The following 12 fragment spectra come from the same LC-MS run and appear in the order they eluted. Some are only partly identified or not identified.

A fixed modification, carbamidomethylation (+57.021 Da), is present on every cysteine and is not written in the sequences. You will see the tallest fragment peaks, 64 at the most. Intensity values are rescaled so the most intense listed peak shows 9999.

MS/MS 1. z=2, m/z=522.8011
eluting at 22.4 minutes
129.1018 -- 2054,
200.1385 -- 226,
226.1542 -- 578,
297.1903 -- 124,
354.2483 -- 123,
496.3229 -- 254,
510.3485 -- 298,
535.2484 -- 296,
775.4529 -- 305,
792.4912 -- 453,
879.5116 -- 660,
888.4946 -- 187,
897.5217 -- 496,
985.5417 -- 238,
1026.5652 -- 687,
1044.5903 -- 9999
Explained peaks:
1044.5903  p
879.5116  b8
775.4529  b7-NH3
510.3485  b4
535.2484  y5
888.4946  y8
First choice: RPKKPGQSF - 90%
Modified residues: none
Molecular formula: C47H77N15O12
Mass error: +0.0 ppm
Matched intensity: 69%
Bond coverage: 3 of 8
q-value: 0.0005
Protein: U2 snRNP-associated SURP motif-containing protein (U2SURP, O15042)
Precursor neutral mass: 1043.588 Da

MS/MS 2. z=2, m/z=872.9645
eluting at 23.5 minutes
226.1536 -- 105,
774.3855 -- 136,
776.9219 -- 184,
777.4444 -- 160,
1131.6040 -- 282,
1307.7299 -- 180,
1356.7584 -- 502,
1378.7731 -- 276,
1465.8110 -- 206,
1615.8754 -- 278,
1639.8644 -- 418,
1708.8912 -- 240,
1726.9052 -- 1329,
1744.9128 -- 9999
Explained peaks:
1744.9128  p
1356.7584  y14
1639.8644  b17
1131.6040  y12
1615.8754  y17
1378.7731  b14
1465.8110  b15
776.9219  b16²⁺
1307.7299  b13
First choice: EGTTPKPKRAAVAASSSS - 90%
Modified residues: none
Molecular formula: C72H125N23O27
Mass error: +1.7 ppm
Matched intensity: 86%
Bond coverage: 8 of 17
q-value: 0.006
Protein: Large ribosomal subunit protein eL37 (RPL37, P61927)
Precursor neutral mass: 1743.914 Da

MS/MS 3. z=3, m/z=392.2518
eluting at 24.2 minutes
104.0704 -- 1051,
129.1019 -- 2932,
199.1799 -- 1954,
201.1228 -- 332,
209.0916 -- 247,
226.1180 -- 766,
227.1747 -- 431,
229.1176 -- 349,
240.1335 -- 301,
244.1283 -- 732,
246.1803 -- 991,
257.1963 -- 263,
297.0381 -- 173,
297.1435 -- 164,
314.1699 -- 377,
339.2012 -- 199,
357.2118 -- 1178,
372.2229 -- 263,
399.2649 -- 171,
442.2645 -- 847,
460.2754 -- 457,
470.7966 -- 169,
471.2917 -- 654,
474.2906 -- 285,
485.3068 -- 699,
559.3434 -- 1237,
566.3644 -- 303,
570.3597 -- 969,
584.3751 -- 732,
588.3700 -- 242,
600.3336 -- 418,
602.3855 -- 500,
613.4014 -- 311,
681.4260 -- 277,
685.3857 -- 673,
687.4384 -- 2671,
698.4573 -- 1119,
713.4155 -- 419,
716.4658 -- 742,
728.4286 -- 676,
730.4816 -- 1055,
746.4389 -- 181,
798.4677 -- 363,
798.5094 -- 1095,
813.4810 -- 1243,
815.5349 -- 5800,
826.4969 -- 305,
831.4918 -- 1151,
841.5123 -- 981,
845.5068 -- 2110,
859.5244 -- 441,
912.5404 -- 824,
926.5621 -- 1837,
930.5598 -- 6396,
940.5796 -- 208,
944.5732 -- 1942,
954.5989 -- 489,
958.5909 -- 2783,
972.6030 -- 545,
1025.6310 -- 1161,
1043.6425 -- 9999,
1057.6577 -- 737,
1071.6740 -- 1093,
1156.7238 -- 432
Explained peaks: no assignments
First choice: no reliable match
Precursor neutral mass: 1173.734 Da

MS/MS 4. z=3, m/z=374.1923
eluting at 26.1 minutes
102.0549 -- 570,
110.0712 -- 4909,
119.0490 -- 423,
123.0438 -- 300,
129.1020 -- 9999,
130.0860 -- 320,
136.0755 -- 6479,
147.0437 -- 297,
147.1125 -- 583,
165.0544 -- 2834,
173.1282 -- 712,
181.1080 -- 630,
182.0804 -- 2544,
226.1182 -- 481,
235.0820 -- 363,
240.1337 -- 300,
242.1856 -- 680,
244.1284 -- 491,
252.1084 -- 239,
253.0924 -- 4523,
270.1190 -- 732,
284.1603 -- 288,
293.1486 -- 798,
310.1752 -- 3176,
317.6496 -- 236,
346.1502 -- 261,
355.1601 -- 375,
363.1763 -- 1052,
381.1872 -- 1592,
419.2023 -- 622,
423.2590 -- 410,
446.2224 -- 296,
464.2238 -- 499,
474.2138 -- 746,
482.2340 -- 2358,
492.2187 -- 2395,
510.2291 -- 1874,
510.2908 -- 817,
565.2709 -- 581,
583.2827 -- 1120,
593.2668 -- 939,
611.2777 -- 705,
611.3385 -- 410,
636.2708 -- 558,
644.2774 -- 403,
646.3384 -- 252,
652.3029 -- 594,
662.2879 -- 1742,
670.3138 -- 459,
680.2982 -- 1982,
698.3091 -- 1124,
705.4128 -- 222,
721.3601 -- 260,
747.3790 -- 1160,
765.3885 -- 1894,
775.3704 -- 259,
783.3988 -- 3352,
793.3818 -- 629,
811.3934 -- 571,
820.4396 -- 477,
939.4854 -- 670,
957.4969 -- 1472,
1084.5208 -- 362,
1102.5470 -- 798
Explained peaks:
136.0755  imm Y
110.0712  imm H
253.0924  b2
783.3988  a7
310.1752  y2
182.0804  y1
492.2187  b4-H2O
482.2340  a4
680.2982  b6-H2O
510.2291  b4
381.1872  b3
698.3091  b6
583.2827  a5
363.1763  b3-H2O
593.2668  b5-H2O
510.2908  y4
293.1486  y2-NH3
611.2777  b5
242.1856  int. IK
939.4854  b8
793.3818  b7-H2O
811.3934  b7
102.0549  imm E
244.1284  int. DK
670.3138  a6
423.2590  y3
611.3385  y5
235.0820  b2-H2O
446.2224  int. KETS
First choice: HDKETSIKY - 99%
Modified residues: none
Molecular formula: C49H77N13O17
Mass error: -0.9 ppm
Matched intensity: 60%
Bond coverage: 7 of 8
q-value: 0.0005
Protein: Folliculin (FLCN, Q8NFG4)
Precursor neutral mass: 1119.555 Da

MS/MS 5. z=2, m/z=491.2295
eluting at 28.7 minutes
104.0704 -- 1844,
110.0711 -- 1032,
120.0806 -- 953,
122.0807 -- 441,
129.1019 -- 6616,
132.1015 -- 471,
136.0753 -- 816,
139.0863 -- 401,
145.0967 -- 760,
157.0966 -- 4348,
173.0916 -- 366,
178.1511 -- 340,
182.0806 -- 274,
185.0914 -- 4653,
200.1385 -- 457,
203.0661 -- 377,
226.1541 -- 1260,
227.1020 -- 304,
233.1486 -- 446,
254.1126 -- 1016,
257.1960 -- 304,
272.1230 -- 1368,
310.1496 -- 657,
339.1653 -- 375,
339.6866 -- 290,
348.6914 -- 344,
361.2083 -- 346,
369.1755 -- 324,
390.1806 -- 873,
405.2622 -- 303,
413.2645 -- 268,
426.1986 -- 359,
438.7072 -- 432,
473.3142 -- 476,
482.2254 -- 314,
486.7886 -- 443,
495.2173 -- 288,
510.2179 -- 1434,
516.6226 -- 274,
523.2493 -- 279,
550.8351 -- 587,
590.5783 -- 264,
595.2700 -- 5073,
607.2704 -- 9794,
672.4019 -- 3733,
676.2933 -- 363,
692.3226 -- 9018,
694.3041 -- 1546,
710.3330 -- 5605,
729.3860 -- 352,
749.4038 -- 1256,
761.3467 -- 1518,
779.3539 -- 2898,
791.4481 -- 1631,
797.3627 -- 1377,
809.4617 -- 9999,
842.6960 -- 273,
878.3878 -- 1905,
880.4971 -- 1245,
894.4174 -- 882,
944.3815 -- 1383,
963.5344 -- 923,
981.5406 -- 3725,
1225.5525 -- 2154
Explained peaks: no assignments
First choice: none found
Precursor neutral mass: 980.444 Da
Several fragments fit a peptide of similar m/z: TAHSRPVTL [z=2] - y1 132.1015, b2 173.0916, y2 233.1486, b3 310.1496, y6 672.4019, b7 749.4038, y7 809.4617, y8 880.4971

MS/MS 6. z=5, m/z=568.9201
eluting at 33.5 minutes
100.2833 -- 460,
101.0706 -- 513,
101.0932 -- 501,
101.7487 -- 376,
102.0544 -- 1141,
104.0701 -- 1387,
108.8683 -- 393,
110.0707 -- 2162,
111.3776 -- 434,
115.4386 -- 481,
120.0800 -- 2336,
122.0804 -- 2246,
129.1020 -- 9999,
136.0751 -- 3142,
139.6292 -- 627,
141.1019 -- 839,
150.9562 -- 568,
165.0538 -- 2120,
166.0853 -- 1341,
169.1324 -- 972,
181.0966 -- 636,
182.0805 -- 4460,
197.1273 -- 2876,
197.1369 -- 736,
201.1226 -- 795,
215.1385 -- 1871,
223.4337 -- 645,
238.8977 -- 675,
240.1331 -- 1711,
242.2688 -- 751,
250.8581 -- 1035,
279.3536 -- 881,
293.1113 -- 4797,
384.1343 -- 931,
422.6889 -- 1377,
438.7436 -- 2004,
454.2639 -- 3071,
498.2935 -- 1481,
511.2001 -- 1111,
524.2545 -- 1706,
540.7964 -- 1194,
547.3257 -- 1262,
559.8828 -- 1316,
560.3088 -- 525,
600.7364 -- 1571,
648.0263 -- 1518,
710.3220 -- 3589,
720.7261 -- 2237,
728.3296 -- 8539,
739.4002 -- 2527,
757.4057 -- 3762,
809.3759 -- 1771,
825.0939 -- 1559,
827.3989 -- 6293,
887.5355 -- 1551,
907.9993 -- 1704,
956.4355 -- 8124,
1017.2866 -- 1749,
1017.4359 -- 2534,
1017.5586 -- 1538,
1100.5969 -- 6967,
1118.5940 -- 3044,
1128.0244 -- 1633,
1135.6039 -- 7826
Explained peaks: no assignments
First choice: no peptide assigned
Precursor neutral mass: 2839.564 Da

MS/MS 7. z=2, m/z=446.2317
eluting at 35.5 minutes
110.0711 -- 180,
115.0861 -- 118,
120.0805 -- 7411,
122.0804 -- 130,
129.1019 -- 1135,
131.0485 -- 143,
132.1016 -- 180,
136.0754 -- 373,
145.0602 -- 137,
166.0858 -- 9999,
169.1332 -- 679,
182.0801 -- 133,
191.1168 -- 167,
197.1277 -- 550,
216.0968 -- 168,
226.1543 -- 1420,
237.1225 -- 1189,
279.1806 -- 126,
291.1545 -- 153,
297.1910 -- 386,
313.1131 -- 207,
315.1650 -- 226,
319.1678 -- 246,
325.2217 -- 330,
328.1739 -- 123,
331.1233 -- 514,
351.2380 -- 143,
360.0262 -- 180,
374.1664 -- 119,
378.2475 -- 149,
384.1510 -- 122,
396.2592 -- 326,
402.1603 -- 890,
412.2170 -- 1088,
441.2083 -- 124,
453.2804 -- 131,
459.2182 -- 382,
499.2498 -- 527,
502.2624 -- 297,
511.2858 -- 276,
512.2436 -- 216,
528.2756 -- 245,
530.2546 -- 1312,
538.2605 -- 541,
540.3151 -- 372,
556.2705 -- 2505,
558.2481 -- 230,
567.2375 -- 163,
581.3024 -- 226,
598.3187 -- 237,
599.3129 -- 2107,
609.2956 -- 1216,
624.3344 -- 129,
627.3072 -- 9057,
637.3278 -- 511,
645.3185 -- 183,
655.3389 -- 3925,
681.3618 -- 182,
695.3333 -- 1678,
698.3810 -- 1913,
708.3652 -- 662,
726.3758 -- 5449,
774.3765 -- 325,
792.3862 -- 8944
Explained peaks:
166.0858  y1
792.3862  y8
120.0805  imm F
726.3758  b8
655.3389  b7
556.2705  int. PKADSG
698.3810  a8
695.3333  y7
226.1543  int. PK
237.1225  y2
412.2170  int. PKAD
169.1332  a2
708.3652  b8-H2O
197.1277  b2
499.2498  int. PKADS
331.1233  int. ADSG
637.3278  b7-H2O
297.1910  int. PKA
325.2217  b3
396.2592  b4
774.3765  y8-H2O
511.2858  b5
319.1678  b7-H2O²⁺
598.3187  b6
315.1650  int. KAD
216.0968  int. SGA
567.2375  y6
378.2475  b4-H2O
145.0602  int. SG
328.1739  b7²⁺
First choice: VPKADSGAF - 99%
Modified residues: none
Molecular formula: C40H62N10O13
Mass error: -1.0 ppm
Matched intensity: 71%
Bond coverage: 8 of 8
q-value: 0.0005
Protein: Integral membrane protein DGCR2/IDD (DGCR2, P98153)
Precursor neutral mass: 890.449 Da

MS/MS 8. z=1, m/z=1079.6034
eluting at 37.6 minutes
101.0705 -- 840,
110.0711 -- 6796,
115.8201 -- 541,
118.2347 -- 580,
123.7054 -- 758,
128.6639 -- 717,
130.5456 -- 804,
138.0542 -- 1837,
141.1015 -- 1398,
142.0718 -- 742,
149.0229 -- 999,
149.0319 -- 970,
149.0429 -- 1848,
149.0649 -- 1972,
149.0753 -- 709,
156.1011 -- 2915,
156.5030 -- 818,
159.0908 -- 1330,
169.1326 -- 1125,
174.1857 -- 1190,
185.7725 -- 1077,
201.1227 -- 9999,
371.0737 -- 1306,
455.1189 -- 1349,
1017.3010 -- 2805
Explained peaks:
201.1227  b2
149.0753  y1
First choice: SLARYAGVLM-[Amidated] - 45%
Precursor neutral mass: 1078.596 Da

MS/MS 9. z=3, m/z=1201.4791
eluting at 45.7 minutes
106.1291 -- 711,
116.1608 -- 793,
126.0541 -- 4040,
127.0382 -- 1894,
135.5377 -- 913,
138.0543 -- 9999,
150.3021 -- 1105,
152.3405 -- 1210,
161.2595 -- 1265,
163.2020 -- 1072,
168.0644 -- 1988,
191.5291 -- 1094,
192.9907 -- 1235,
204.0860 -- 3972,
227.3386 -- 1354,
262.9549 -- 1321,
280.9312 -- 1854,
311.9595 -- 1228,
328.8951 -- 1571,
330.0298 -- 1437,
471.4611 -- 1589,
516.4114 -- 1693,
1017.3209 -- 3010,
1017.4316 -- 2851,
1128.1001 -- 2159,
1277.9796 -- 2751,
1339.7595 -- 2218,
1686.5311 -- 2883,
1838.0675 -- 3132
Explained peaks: no assignments
First choice: no confident match
Precursor neutral mass: 3601.415 Da

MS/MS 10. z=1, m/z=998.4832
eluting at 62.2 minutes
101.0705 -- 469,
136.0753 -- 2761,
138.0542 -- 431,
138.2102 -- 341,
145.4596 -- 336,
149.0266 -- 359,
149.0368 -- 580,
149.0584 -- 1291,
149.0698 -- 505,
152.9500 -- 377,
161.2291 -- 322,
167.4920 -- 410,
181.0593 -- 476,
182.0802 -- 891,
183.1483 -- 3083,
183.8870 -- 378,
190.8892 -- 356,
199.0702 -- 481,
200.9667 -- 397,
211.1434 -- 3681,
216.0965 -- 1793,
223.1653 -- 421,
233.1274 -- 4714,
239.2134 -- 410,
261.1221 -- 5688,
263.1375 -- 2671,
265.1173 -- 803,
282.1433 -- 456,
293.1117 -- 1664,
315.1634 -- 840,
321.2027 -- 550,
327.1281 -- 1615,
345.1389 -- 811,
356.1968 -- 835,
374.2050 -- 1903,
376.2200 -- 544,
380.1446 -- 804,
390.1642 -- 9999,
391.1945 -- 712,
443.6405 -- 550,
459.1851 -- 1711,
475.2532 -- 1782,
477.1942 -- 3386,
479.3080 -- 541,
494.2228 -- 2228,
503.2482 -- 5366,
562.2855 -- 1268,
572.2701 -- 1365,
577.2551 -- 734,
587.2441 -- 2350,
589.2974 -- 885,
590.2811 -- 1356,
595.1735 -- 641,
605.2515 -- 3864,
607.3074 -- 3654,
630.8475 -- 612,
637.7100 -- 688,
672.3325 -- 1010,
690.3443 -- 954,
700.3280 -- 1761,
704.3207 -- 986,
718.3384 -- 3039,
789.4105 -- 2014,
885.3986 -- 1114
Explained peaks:
390.1642  int. PYE
503.2482  b4
605.2515  int. PYESQ
211.1434  b2
477.1942  int. PYES
183.1483  a2
718.3384  b6
136.0753  imm Y
263.1375  y2-H2O
374.2050  b3
475.2532  a4
700.3280  b6-H2O
327.1281  int. ESQ-H2O
572.2701  b5-H2O
590.2811  b5
562.2855  a5
885.3986  y7
704.3207  int. PYESQV
690.3443  a6
182.0802  y1
315.1634  int. SQV
345.1389  int. ESQ
380.1446  int. YES
391.1945  y3-H2O
101.0705  imm Q
First choice: LPYESQVY - 99%
Modified residues: none
Molecular formula: C47H67N9O15
Mass error: +0.3 ppm
Matched intensity: 57%
Bond coverage: 7 of 7
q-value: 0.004
Protein: Syntaxin-binding protein 1 (STXBP1, P61764)
Precursor neutral mass: 997.476 Da

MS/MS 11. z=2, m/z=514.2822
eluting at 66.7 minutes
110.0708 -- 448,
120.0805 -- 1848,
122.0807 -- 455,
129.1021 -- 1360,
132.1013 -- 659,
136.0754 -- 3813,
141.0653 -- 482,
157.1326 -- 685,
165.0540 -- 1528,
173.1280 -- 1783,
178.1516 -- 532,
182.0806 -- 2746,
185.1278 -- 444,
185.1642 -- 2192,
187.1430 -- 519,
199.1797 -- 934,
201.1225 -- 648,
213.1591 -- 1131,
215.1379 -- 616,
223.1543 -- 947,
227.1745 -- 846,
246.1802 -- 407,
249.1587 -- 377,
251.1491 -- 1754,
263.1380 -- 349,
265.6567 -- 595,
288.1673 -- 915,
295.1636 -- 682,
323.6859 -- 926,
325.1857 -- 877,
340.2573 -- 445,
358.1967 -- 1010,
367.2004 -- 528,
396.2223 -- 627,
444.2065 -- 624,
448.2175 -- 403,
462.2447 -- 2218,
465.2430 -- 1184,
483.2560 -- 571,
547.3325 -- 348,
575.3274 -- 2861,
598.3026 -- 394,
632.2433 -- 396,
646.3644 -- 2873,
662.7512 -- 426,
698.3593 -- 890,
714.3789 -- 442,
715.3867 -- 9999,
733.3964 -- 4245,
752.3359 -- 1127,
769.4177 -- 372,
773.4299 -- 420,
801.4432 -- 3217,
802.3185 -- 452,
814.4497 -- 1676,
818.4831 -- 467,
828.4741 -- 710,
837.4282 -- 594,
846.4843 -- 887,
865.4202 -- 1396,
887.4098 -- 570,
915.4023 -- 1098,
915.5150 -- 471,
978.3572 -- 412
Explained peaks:
715.3867  b7-H2O
733.3964  b7
136.0754  imm Y
646.3644  b6
575.3274  b5
182.0806  y1
462.2447  b4
173.1280  int. SI-CO
251.1491  b2
358.1967  b7-H2O²⁺
223.1543  a2
323.6859  b6²⁺
288.1673  b5²⁺
846.4843  b8
325.1857  int. LPN
828.4741  b8-H2O
157.1326  int. LA-CO
295.1636  y2
201.1225  int. SI
396.2223  int. PNLA
483.2560  int. PNLAS
367.2004  b7²⁺
818.4831  a8
110.0708  imm H
185.1278  int. LA
547.3325  a5
First choice: HLPNLASIY - 99%
Modified residues: none
Molecular formula: C48H74N12O13
Mass error: +0.0 ppm
Matched intensity: 58%
Bond coverage: 6 of 8
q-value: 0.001
Protein: Ubiquitin carboxyl-terminal hydrolase 34 (USP34, Q70CQ2)
Precursor neutral mass: 1026.550 Da

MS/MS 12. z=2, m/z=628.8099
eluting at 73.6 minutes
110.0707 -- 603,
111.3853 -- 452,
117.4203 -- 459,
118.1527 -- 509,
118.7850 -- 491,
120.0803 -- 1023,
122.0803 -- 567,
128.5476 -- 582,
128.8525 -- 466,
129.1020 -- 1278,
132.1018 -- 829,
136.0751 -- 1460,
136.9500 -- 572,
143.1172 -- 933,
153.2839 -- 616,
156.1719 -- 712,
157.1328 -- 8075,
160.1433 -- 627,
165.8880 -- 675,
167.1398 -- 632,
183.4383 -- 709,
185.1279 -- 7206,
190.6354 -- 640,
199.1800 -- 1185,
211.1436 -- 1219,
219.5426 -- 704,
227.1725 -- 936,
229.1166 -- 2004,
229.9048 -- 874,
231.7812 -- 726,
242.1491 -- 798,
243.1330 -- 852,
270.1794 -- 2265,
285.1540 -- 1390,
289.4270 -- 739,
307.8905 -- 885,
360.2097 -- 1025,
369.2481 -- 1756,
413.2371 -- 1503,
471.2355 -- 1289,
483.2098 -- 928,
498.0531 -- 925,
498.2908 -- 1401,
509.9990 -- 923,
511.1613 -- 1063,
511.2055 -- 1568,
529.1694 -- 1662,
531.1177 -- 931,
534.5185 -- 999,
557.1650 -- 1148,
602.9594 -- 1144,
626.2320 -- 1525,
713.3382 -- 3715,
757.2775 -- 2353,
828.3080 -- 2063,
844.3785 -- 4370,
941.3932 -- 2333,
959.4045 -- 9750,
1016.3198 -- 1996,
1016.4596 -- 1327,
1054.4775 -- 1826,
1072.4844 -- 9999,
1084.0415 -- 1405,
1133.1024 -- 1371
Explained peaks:
1072.4844  y10
959.4045  y9
157.1328  a2
185.1279  b2
844.3785  y8
713.3382  y7
941.3932  y9-H2O
229.1166  int. LD
1054.4775  b10
413.2371  b4
471.2355  y4
199.1800  int. LL-CO
227.1725  int. LL
132.1018  y1
110.0707  imm H
First choice: ALLDMGQGHMAL - 99%
Modified residues: none
Molecular formula: C53H89N15O16S2
Mass error: -0.1 ppm
Matched intensity: 52%
Bond coverage: 7 of 11
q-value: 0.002
Protein: Sialoadhesin (SIGLEC1, Q9BZZ2)
Precursor neutral mass: 1255.605 Da

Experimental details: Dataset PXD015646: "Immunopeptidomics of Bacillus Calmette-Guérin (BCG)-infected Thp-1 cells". Recorded for this sample: organism: Homo sapiens infected with Mycobacterium bovis BCG; strain: THP-1; material: macrophage-like cells (PMA-differentiated); treatment: infection with BCG-GFP; extract: HLA class I-bound peptides (W6/32 immunoprecipitation); fraction: pooled odd HPLC fractions. The peptides were not produced by a protease digestion step. The data come from Orbitrap Fusion Lumos.